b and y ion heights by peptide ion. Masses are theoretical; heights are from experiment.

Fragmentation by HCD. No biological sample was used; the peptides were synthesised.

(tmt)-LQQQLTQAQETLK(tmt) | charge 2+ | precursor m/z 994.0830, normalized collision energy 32
m/z:343.254; i:58; id:b1
m/z:376.276; i:100; id:y1
m/z:471.313; i:55; id:b2
m/z:489.360; i:35; id:y2
m/z:590.407; i:46; id:y3
m/z:599.371; i:40; id:b3
m/z:719.450; i:26; id:y4
m/z:727.430; i:53; id:b4
m/z:840.514; i:43; id:b5
m/z:847.509; i:23; id:y5
m/z:918.546; i:36; id:y6
m/z:941.562; i:30; id:b6
m/z:1046.604; i:20; id:y7
m/z:1069.620; i:23; id:b7
m/z:1140.657; i:17; id:b8
m/z:1147.652; i:28; id:y8
m/z:1260.736; i:15; id:y9
m/z:1268.716; i:9; id:b9
m/z:1388.795; i:9; id:y10
m/z:1397.759; i:6; id:b10
m/z:1498.806; i:7; id:b11
m/z:1516.853; i:6; id:y11
m/z:1611.890; i:5; id:b12

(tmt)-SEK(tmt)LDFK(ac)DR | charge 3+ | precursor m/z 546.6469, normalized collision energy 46
m/z:175.119; i:100; id:y1
m/z:290.146; i:7; id:y2
m/z:317.202; i:15; id:b1
m/z:402.255; i:14; id:b3++
m/z:446.245; i:17; id:b2
m/z:458.797; i:4; id:b4++
m/z:460.251; i:7; id:y3
m/z:516.310; i:70; id:b5++
m/z:589.845; i:5; id:b6++
m/z:607.320; i:70; id:y4
m/z:661.369; i:4; id:y8++
m/z:722.347; i:9; id:y5
m/z:835.431; i:6; id:y6

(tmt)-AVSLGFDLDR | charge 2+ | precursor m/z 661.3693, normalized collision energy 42
m/z:175.119; i:100; id:y1
m/z:290.146; i:7; id:y2
m/z:301.207; i:52; id:b1
m/z:400.276; i:29; id:b2
m/z:403.230; i:58; id:y3
m/z:487.308; i:38; id:b3
m/z:518.257; i:4; id:y4
m/z:600.392; i:14; id:b4
m/z:657.413; i:35; id:b5
m/z:665.325; i:1; id:y5
m/z:722.347; i:7; id:y6
m/z:804.482; i:4; id:b6
m/z:835.431; i:4; id:y7
m/z:919.509; i:25; id:b7
m/z:922.463; i:9; id:y8
m/z:1021.531; i:7; id:y9
m/z:1147.620; i:6; id:b9

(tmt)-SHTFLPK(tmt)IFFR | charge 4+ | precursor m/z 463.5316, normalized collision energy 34
m/z:175.119; i:4; id:y1
m/z:227.634; i:7; id:b2++
m/z:278.158; i:16; id:b3++
m/z:317.202; i:3; id:b1
m/z:322.187; i:1; id:y2
m/z:346.222; i:5; id:y6+++
m/z:351.692; i:9; id:b4++
m/z:408.234; i:2; id:b5++
m/z:454.261; i:13; id:b2
m/z:469.256; i:3; id:y3
m/z:470.303; i:5; id:y5++
m/z:518.829; i:100; id:y6++
m/z:555.309; i:6; id:b3
m/z:575.371; i:17; id:y7++
m/z:582.340; i:2; id:y4
m/z:648.905; i:12; id:y8++
m/z:699.429; i:2; id:y9++
m/z:702.377; i:3; id:b4

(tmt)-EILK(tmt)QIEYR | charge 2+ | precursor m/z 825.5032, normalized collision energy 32
m/z:175.119; i:39; id:y1
m/z:338.182; i:100; id:y2
m/z:359.213; i:32; id:b1
m/z:467.225; i:10; id:y3
m/z:471.823; i:5; id:b4++
m/z:472.297; i:22; id:b2
m/z:535.852; i:10; id:b5++
m/z:580.309; i:8; id:y4
m/z:585.381; i:16; id:b3
m/z:592.394; i:16; id:b6++
m/z:646.400; i:33; id:y8++
m/z:656.916; i:34; id:b7++
m/z:708.367; i:11; id:y5
m/z:738.447; i:29; id:b8++
m/z:942.639; i:25; id:b4
m/z:1065.625; i:20; id:y6
m/z:1070.697; i:19; id:b5
m/z:1178.709; i:27; id:y7
m/z:1183.781; i:16; id:b6
m/z:1291.794; i:31; id:y8
m/z:1312.824; i:85; id:b7
m/z:1475.887; i:41; id:b8

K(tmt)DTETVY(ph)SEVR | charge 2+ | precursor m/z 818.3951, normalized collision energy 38
m/z:175.119; i:86; id:y1
m/z:274.187; i:100; id:y2
m/z:402.719; i:5; id:b5++
m/z:403.230; i:8; id:y3
m/z:473.292; i:86; id:b2
m/z:490.262; i:10; id:y4
m/z:573.768; i:6; id:b7++
m/z:574.340; i:7; id:b3
m/z:703.382; i:32; id:b4
m/z:804.430; i:29; id:b5
m/z:832.360; i:6; id:y6
m/z:903.498; i:27; id:b6
m/z:933.408; i:20; id:y7
m/z:1146.528; i:7; id:b7
m/z:1163.498; i:27; id:y9
m/z:1362.603; i:7; id:b9
m/z:1461.671; i:7; id:b10

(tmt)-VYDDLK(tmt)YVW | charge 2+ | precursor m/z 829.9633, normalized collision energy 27
m/z:329.239; i:13; id:b1
m/z:492.302; i:4; id:b2
m/z:596.853; i:15; id:b6++
m/z:607.329; i:21; id:b3
m/z:678.384; i:33; id:b7++
m/z:722.356; i:24; id:b4
m/z:727.918; i:100; id:b8++
m/z:824.487; i:5; id:y4
m/z:835.440; i:4; id:b5
m/z:937.571; i:20; id:y5
m/z:1052.598; i:18; id:y6
m/z:1167.625; i:4; id:y7
m/z:1192.698; i:1; id:b6
m/z:1330.688; i:16; id:y8
m/z:1355.761; i:1; id:b7

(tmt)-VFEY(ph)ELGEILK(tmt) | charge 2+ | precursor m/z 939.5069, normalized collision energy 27
m/z:329.239; i:91; id:b1
m/z:376.276; i:100; id:y1
m/z:476.307; i:25; id:b2
m/z:489.360; i:51; id:y2
m/z:602.444; i:35; id:y3
m/z:605.350; i:20; id:b3
m/z:731.486; i:10; id:y4
m/z:788.508; i:29; id:y5
m/z:848.379; i:10; id:b4
m/z:901.592; i:20; id:y6
m/z:977.422; i:14; id:b5
m/z:1030.635; i:7; id:y7
m/z:1090.506; i:17; id:b6
m/z:1147.527; i:6; id:b7
m/z:1273.664; i:10; id:y8
m/z:1276.570; i:20; id:b8
m/z:1389.654; i:14; id:b9
m/z:1402.707; i:7; id:y9
m/z:1502.738; i:20; id:b10
m/z:1549.775; i:34; id:y10

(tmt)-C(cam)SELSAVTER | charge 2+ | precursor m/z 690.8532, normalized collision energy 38
m/z:175.119; i:100; id:y1
m/z:304.162; i:2; id:y2
m/z:390.201; i:12; id:b1
m/z:405.209; i:5; id:y3
m/z:477.233; i:5; id:b2
m/z:575.315; i:5; id:y5
m/z:606.275; i:19; id:b3
m/z:662.347; i:9; id:y6
m/z:719.360; i:9; id:b4
m/z:775.431; i:9; id:y7
m/z:806.392; i:14; id:b5
m/z:877.429; i:28; id:b6
m/z:976.497; i:12; id:b7
m/z:991.505; i:9; id:y9
m/z:1077.545; i:5; id:b8
m/z:1206.587; i:9; id:b9

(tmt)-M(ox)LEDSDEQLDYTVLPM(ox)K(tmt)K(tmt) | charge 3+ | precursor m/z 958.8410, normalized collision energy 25
m/z:367.270; i:3; id:y2++
m/z:376.276; i:11; id:y1
m/z:377.206; i:8; id:b1
m/z:489.315; i:48; id:y4++
m/z:490.290; i:4; id:b2
m/z:545.857; i:23; id:y5++
m/z:595.391; i:8; id:y6++
m/z:619.332; i:8; id:b3
m/z:645.915; i:9; id:y7++
m/z:727.446; i:56; id:y8++
m/z:734.359; i:19; id:b4
m/z:784.960; i:5; id:y9++
m/z:821.391; i:7; id:b5
m/z:841.502; i:5; id:y10++
m/z:970.052; i:22; id:y12++
m/z:977.622; i:100; id:y4
m/z:1065.461; i:12; id:b7
m/z:1071.082; i:26; id:y14++
m/z:1090.706; i:31; id:y5
m/z:1128.595; i:6; id:y15++
m/z:1189.774; i:9; id:y6
m/z:1193.117; i:6; id:y16++
m/z:1193.519; i:18; id:b8
m/z:1249.659; i:10; id:y17++
m/z:1250.124; i:11; id:b17++
m/z:1290.822; i:7; id:y7
m/z:1306.603; i:9; id:b9
m/z:1421.630; i:24; id:b10
m/z:1897.894; i:6; id:b14